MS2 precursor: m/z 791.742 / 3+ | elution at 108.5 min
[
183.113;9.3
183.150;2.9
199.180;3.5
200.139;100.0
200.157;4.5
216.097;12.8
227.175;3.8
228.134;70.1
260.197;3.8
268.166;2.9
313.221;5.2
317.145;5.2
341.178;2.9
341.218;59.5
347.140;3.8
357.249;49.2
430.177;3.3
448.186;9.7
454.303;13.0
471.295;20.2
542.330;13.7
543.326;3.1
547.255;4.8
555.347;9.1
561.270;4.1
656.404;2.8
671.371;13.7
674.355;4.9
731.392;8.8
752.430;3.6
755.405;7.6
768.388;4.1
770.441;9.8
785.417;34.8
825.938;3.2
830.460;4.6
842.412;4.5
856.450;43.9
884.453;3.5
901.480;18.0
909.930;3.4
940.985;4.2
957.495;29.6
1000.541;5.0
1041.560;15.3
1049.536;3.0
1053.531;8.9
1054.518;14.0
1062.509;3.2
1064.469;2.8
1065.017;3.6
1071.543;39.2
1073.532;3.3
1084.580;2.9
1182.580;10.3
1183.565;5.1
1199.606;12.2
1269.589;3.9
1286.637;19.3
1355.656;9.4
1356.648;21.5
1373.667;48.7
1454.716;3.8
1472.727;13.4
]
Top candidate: NILITTNMVSSQNTANEANPLK (confidence 0.99)
Modifications: none | Matched intensity: 87% | From protein: Transcription initiation factor TFIID subunit 9B (TAF9B, Q9HBM6) | Position in protein: 218-239 | Organism: Homo sapiens | Observed mass: 2372.204 Da | Order taken from the database: N1-I2, L21-K22
Assignments:
[
183.113;9.3 = ?
183.150;2.9 = ?
199.180;3.5 = internal IL-CO
200.139;100.0 = a2+
200.157;4.5 = ?
216.097;12.8 = internal TN
227.175;3.8 = internal IL
228.134;70.1 = b2+
260.197;3.8 = y2+
268.166;2.9 = ?
313.221;5.2 = a3+
317.145;5.2 = internal TTN
341.178;2.9 = ?
341.218;59.5 = b3+
347.140;3.8 = internal TNM
357.249;49.2 = y3+
430.177;3.3 = ?
448.186;9.7 = internal TTNM
454.303;13.0 = b4+
471.295;20.2 = y4+
542.330;13.7 = y5+
543.326;3.1 = ?
547.255;4.8 = ?
555.347;9.1 = b5+
561.270;4.1 = ?
656.404;2.8 = b6+
671.371;13.7 = y6+
674.355;4.9 = ?
731.392;8.8 = ?
752.430;3.6 = b7-H2O+
755.405;7.6 = ?
768.388;4.1 = y7-NH3+
770.441;9.8 = b7+
785.417;34.8 = y7+
825.938;3.2 = ?
830.460;4.6 = ?
842.412;4.5 = ?
856.450;43.9 = y8+
884.453;3.5 = b8-NH3+
901.480;18.0 = b8+
909.930;3.4 = y17++
940.985;4.2 = ?
957.495;29.6 = y9+
1000.541;5.0 = b9+
1041.560;15.3 = ?
1049.536;3.0 = ?
1053.531;8.9 = y10-H2O+
1054.518;14.0 = y10-NH3+
1062.509;3.2 = ?
1064.469;2.8 = ?
1065.017;3.6 = ?
1071.543;39.2 = y10+
1073.532;3.3 = y20++
1084.580;2.9 = ?
1182.580;10.3 = y11-NH3+
1183.565;5.1 = ?
1199.606;12.2 = y11+
1269.589;3.9 = ?
1286.637;19.3 = y12+
1355.656;9.4 = y13-H2O+
1356.648;21.5 = y13-NH3+
1373.667;48.7 = y13+
1454.716;3.8 = y14-H2O+
1472.727;13.4 = y14+
]

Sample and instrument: Species: Homo sapiens. Conditions of this sample: strain: HEK293T; material: cells. The protease used was trypsin. The peptide ions were fragmented by HCD.